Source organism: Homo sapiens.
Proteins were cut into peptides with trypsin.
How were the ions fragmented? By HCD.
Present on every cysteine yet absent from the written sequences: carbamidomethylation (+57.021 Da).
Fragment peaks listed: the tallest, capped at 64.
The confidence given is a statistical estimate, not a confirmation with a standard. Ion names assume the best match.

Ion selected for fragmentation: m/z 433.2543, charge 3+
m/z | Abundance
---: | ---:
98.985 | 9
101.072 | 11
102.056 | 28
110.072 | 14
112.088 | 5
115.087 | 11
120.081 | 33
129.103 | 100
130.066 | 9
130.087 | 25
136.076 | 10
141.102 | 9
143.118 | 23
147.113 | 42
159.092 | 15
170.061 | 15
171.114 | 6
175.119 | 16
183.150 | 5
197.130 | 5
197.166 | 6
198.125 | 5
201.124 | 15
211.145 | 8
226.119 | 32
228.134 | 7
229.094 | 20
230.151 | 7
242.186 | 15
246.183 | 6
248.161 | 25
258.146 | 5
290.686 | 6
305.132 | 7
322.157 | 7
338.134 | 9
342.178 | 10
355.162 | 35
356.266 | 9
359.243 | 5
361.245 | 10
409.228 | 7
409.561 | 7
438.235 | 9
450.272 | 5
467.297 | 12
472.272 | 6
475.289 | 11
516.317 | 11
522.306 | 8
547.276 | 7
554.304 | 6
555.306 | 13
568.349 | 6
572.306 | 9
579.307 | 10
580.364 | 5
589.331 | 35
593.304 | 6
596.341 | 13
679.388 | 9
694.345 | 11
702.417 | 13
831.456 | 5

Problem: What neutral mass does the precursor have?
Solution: First m/z − 1.00728, then × 3: 1296.741 Da.

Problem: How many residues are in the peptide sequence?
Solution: A total of 11 residues.

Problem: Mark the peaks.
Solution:
m/z 101.07: Imm-Q
m/z 102.06: Imm-E
m/z 129.10: y1-H2O
m/z 130.09: y1-NH3
m/z 147.11: y1
m/z 230.15: y2-H2O
m/z 242.19: b2
m/z 248.16: y2
m/z 342.18: int. LNN
m/z 355.16: int. PQE
m/z 361.25: y3
m/z 450.27: b4-NH3
m/z 467.30: b4
m/z 475.29: y4
m/z 568.35: a5
m/z 572.31: y5-NH3
m/z 589.33: y5
m/z 596.34: b5
m/z 702.42: y6
m/z 831.46: y7

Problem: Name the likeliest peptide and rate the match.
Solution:
#1 KIPQELNNITK (prob. 0.99)

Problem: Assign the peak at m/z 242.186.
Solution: The peak at m/z 242.186 is b2: the first 2 residues (KI), charge 1+.

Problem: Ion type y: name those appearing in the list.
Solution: y1, y2, y3, y4, y5, y6 and y7.